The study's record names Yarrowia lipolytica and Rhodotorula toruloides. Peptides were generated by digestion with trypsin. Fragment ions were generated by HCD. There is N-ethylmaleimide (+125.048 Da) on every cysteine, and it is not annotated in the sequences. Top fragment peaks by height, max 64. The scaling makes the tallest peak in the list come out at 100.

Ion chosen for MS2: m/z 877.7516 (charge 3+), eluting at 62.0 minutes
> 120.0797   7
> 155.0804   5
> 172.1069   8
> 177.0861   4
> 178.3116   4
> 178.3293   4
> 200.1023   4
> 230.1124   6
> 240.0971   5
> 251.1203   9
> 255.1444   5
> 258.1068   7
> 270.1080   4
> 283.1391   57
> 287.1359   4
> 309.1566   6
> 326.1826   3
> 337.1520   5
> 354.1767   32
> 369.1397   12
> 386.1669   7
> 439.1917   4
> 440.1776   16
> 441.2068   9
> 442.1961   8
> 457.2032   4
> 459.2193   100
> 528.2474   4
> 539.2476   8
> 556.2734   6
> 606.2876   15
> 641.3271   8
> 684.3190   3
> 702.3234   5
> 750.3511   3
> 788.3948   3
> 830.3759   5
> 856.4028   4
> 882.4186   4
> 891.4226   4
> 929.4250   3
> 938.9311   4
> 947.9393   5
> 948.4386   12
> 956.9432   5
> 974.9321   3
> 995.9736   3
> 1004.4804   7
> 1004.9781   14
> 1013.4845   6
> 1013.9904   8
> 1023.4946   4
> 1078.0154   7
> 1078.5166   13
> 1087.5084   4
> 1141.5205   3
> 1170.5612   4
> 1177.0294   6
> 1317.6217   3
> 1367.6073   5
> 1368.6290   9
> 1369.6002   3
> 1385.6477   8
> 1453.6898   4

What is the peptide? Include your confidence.
QEQAVQTAFSHSAPTQSNLFPGQAS
ID confidence: 99%
Competing matches: none found

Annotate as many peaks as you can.
y5 at 459.2193, int PGQ at 283.1391, int PGQA at 354.1767, b4-NH3 at 440.1776, y6 at 606.2876, b19-NH3 2+ at 1004.9781, b20-NH3 2+ at 1078.5166, b3-NH3 at 369.1397, b18-NH3 2+ at 948.4386, b13-NH3 at 1368.6290, y5-H2O at 441.2068, b13 at 1385.6477, y5-NH3 at 442.1961, b19 2+ isotope at 1013.9904, b5-NH3 at 539.2476, int QA-CO at 172.1069, int PTQSNL at 641.3271, b3 at 386.1669, imm(F) at 120.0797, b20-H2O 2+ at 1078.0154, b19-H2O 2+ at 1004.4804, b2 at 258.1068, b5 at 556.2734, b19 2+ at 1013.4845, a2 at 230.1124, b18-H2O 2+ at 947.9393, b18 2+ at 956.9432, int PG at 155.0804, b2-H2O at 240.0971, y2 at 177.0861, b8 at 856.4028, b4 at 457.2032, y3-H2O at 287.1359, b4-H2O at 439.1917, int QA at 200.1023, y13 at 1317.6217, b6 at 684.3190